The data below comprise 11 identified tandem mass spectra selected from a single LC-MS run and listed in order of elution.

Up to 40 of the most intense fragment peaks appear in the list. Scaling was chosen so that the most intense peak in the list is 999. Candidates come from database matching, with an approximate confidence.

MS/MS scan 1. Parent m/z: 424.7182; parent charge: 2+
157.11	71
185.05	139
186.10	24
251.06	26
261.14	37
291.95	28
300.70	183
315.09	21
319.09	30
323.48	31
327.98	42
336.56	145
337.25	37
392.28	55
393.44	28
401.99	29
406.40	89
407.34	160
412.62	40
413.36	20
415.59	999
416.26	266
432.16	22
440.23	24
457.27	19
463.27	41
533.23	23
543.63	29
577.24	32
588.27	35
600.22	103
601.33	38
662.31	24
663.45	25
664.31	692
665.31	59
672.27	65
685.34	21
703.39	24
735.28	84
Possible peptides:
1. LASNAMNK, firm
Calculated monoisotopic mass: 847.4222 Da
Marked peaks: 415.59 -> prec-H2O 2+, 664.31 -> y6, 185.05 -> b2, 735.28 -> y7, 157.11 -> a2, 665.31 -> y6 iso1, 392.28 -> y3, 463.27 -> y4, 261.14 -> y2, 588.27 -> b6, 577.24 -> y5, 440.23 -> b5-NH3, 685.34 -> b7-NH3, 457.27 -> b5

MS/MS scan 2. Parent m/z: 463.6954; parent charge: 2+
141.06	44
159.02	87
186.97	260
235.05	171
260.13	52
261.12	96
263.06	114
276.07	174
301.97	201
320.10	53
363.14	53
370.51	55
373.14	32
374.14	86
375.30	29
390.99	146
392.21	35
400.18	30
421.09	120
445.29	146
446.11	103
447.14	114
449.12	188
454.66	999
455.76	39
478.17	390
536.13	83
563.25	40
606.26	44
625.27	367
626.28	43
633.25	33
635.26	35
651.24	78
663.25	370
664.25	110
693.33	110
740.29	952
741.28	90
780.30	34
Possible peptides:
1. GEDFSDTR, firm
Calculated monoisotopic mass: 925.3777 Da
Marked peaks: 454.66 -> prec-H2O 2+, 740.29 -> y6, 478.17 -> y4, 625.27 -> y5, 186.97 -> b2, 301.97 -> b3, 449.12 -> b4, 276.07 -> y2, 390.99 -> y3, 421.09 -> a4, 741.28 -> y6 iso1, 159.02 -> a2, 374.14 -> y3-NH3, 536.13 -> b5, 651.24 -> b6, 370.51 -> y6 2+, 626.28 -> y5 iso1, 633.25 -> b6-H2O, 373.14 -> y3-H2O, 375.30 -> y3-NH3 iso1

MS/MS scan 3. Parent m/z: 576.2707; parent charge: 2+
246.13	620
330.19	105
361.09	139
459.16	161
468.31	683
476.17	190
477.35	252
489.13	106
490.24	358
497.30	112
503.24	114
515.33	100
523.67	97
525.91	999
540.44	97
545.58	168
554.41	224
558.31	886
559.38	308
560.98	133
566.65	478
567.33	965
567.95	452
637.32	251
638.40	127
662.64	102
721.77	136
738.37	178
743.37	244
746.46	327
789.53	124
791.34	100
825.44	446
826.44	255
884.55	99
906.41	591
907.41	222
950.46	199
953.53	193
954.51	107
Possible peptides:
1. TPQSTFEDAR, firm
Calculated monoisotopic mass: 1150.5255 Da
Marked peaks: 525.91 -> y9 2+, 567.33 -> prec-H2O 2+, 246.13 -> y2, 906.41 -> b8, 825.44 -> y7, 490.24 -> y4, 826.44 -> y7 iso1, 477.35 -> y8 2+, 637.32 -> y5, 907.41 -> b8 iso1, 953.53 -> y8, 738.37 -> y6, 361.09 -> y3, 638.40 -> y5 iso1, 497.30 -> b5-H2O, 954.51 -> y8 iso1, 791.34 -> b7, 515.33 -> b5

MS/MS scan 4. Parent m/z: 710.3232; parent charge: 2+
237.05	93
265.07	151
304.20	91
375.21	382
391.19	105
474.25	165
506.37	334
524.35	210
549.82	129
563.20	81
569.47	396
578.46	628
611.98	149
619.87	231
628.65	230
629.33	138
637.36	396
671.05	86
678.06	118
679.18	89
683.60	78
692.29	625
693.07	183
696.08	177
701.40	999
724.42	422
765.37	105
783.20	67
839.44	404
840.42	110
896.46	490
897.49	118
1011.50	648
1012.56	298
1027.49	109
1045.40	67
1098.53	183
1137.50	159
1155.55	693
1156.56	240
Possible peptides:
1. YTGSDGN(deam)SYVSIR, firm
Calculated monoisotopic mass: 1418.6314 Da
Marked peaks: 701.40 -> prec-H2O 2+, 1155.55 -> y11, 1011.50 -> y9, 578.46 -> y11 2+, 896.46 -> y8, 724.42 -> y6, 839.44 -> y7, 637.36 -> y5, 569.47 -> y11-H2O 2+, 375.21 -> y3, 506.37 -> y9 2+, 1012.56 -> y9 iso1, 1156.56 -> y11 iso1, 619.87 -> y12-H2O 2+, 524.35 -> b5, 1098.53 -> y10, 474.25 -> y4, 1137.50 -> y11-H2O, 265.07 -> b2, 549.82 -> y10 2+, 897.49 -> y8 iso1, 840.42 -> y7 iso1, 1027.49 -> b10-H2O, 391.19 -> b4-H2O, 765.37 -> b8-H2O, 237.05 -> a2, 304.20 -> b3-H2O, 563.20 -> b6-H2O, 1045.40 -> b10, 783.20 -> b8

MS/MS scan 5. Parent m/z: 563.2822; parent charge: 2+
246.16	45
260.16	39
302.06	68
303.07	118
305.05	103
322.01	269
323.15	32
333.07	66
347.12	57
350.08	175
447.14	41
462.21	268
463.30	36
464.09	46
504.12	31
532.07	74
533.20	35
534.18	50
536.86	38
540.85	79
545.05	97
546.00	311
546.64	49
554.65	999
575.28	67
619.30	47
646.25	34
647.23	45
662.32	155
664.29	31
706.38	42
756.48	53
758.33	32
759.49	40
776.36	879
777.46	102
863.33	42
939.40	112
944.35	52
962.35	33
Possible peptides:
1. WYNSIDTVK, firm
Calculated monoisotopic mass: 1124.5502 Da
Marked peaks: 554.65 -> prec-H2O 2+, 776.36 -> y7, 322.01 -> a2, 462.21 -> y4, 350.08 -> b2, 662.32 -> y6, 939.40 -> y8, 777.46 -> y7 iso1, 575.28 -> y5, 347.12 -> y3, 534.18 -> b4-NH3, 464.09 -> b3, 647.23 -> b5-NH3, 246.16 -> y2, 863.33 -> b7-NH3, 447.14 -> b3-NH3, 463.30 -> y4 iso1, 646.25 -> b5-H2O, 962.35 -> b8-NH3, 758.33 -> y7-H2O, 664.29 -> b5

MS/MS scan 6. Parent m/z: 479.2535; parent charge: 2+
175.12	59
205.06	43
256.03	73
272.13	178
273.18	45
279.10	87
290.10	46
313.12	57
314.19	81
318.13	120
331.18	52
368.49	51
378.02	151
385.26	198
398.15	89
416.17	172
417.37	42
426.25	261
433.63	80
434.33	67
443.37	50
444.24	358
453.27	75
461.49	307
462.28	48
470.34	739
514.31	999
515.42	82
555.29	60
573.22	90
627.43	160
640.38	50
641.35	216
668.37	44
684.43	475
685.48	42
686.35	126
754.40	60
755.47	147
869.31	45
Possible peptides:
1. N(deam)SAGIELPR, firm
Calculated monoisotopic mass: 956.4927 Da
Marked peaks: 514.31 -> y4, 470.34 -> prec-H2O 2+, 684.43 -> y6, 444.24 -> b5, 426.25 -> b5-H2O, 385.26 -> y3, 272.13 -> y2, 627.43 -> y5, 755.47 -> y7, 686.35 -> b7, 573.22 -> b6, 515.42 -> y4 iso1, 314.19 -> y5 2+ or b4-NH3, 256.03 -> b3-H2O, 555.29 -> b6-H2O, 313.12 -> b4-H2O, 331.18 -> b4, 668.37 -> b7-H2O, 685.48 -> y6 iso1

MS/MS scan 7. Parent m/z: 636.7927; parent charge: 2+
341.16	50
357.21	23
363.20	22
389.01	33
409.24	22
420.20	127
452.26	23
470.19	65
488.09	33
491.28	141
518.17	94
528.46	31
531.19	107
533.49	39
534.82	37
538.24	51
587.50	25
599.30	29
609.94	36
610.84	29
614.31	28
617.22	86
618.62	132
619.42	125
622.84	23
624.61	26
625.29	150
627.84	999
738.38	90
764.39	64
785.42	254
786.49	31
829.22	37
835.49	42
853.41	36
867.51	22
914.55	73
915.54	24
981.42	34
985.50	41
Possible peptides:
1. EGTAEFFAGSTR, good
Calculated monoisotopic mass: 1271.5782 Da
Marked peaks: 627.84 -> prec-H2O 2+, 785.42 -> y7, 491.28 -> y5, 420.20 -> y4, 617.22 -> b6-H2O, 914.55 -> y8, 470.19 -> b5-H2O, 764.39 -> b7-H2O, 341.16 -> b4-H2O, 835.49 -> b8-H2O, 985.50 -> y9, 853.41 -> b8, 488.09 -> b5, 786.49 -> y7 iso1, 915.54 -> y8 iso1, 363.20 -> y3

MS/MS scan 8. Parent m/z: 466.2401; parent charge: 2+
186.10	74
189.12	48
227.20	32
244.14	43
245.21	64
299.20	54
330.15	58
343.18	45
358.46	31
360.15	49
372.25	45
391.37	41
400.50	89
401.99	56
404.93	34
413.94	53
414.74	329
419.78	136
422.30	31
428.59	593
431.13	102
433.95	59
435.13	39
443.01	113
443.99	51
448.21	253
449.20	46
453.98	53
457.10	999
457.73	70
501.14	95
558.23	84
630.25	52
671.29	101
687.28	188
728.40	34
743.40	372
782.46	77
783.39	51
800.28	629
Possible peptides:
1. NEVQTDLI, firm
Calculated monoisotopic mass: 930.4658 Da
Marked peaks: 457.10 -> prec-H2O 2+, 800.28 -> b7, 687.28 -> b6, 671.29 -> y6-NH3, 782.46 -> b7-H2O, 245.21 -> y2, 360.15 -> y3, 343.18 -> b3, 244.14 -> b2

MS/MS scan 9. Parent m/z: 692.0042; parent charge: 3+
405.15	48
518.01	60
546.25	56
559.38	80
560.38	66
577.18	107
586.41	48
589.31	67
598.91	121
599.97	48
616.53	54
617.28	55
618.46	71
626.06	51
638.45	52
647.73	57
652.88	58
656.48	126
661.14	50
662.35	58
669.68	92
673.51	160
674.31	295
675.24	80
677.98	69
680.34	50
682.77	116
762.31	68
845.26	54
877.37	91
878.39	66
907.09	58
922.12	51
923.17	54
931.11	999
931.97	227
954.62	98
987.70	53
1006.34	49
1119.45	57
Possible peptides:
1. VLGDNDKVLLEDNAEGEDK isolated at M+1, firm
Calculated monoisotopic mass: 2071.9910 Da
Marked peaks: 931.11 -> y17 2+, 656.48 -> b12 2+, 598.91 -> b11 2+, 577.18 -> y5, 954.62 -> b9, 877.37 -> y8, 762.31 -> y7, 878.39 -> y8 iso1, 1119.45 -> y10, 987.70 -> y18 2+, 1006.34 -> y9

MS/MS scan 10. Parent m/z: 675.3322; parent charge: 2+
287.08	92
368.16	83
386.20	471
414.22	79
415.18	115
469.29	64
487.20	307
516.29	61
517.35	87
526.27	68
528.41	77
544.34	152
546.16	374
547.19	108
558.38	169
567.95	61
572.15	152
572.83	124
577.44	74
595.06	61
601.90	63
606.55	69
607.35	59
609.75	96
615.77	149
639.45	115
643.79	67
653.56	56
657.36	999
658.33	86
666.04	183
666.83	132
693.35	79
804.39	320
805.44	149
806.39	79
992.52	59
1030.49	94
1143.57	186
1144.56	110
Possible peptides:
1. LDGKNEFPEIST, firm
Calculated monoisotopic mass: 1348.6511 Da
Marked peaks: 657.36 -> b6, 386.20 -> a4, 546.16 -> y5, 804.39 -> b7, 1143.57 -> b10, 615.77 -> b11 2+, 805.44 -> b7 iso1, 639.45 -> b6-H2O, 1144.56 -> b10 iso1, 547.19 -> y5 iso1, 609.75 -> y11-H2O 2+, 1030.49 -> b9, 658.33 -> b6 iso1, 693.35 -> y6, 414.22 -> b4

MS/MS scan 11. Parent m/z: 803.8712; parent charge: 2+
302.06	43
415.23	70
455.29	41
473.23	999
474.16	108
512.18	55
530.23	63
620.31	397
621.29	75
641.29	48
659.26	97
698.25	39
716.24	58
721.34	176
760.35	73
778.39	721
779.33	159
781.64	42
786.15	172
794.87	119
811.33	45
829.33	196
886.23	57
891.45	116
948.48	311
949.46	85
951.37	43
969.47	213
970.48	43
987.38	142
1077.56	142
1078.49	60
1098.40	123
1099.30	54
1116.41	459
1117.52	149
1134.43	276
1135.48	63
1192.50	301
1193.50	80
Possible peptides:
1. N(deam)GEIDEGLGTFPSNR, firm
Calculated monoisotopic mass: 1605.7271 Da
Marked peaks: 473.23 -> y4, 778.39 -> y7, 1116.41 -> b11-H2O, 620.31 -> y5, 948.48 -> y9, 1192.50 -> y11, 1134.43 -> b11, 969.47 -> b10-H2O, 829.33 -> b8, 721.34 -> y6, 779.33 -> y7 iso1, 1117.52 -> b11-H2O iso1, 987.38 -> b10, 1077.56 -> y10, 794.87 -> prec-H2O 2+, 891.45 -> y8, 474.16 -> y4 iso1, 659.26 -> b6, 949.46 -> y9 iso1, 1193.50 -> y11 iso1, 621.29 -> y5 iso1, 760.35 -> y7-H2O, 415.23 -> b4, 1135.48 -> b11 iso1, 530.23 -> b5, 1078.49 -> y10 iso1, 716.24 -> b7, 886.23 -> b9, 512.18 -> b5-H2O, 641.29 -> b6-H2O, 811.33 -> b8-H2O, 302.06 -> b3, 455.29 -> y4-H2O, 698.25 -> b7-H2O

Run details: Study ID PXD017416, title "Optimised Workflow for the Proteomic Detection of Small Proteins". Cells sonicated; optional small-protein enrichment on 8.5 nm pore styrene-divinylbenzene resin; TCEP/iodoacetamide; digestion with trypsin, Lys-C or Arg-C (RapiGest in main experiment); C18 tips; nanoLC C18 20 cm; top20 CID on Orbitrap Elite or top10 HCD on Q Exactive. Sample conditions: organism: Bacillus subtilis; strain: 168 trp+; material: cells; extract: Arg-C digest; method: LTQ Orbitrap Elite, CID. Proteins were subjected to digestion with trypsin. Peptide fragmentation: CID. Fragments were measured at unit resolution, so match them within 0.5 m/z.